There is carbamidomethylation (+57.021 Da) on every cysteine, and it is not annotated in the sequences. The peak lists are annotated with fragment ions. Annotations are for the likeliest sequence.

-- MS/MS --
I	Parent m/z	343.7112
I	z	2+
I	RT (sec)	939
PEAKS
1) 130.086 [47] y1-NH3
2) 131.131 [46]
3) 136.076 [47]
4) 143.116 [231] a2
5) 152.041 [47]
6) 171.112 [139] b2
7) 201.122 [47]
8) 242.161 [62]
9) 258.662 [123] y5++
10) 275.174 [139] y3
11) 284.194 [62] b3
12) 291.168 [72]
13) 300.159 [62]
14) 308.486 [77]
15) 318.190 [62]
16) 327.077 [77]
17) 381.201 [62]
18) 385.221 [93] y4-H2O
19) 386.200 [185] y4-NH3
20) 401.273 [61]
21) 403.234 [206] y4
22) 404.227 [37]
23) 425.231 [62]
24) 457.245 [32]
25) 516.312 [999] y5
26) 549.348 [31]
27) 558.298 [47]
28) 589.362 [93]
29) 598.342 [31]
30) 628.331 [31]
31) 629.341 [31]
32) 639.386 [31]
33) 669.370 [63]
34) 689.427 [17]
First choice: GLIQAGK 0.90
Modified residues: none | Elemental formula: C30H55N9O9 | Calculated monoisotopic mass: 685.4123 Da | Share of listed intensity explained: 64% | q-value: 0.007 | Precursor neutral mass: 685.408 Da | Order taken from the database: G1-L2, A5-K7

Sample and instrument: The peptides result from digestion with trypsin.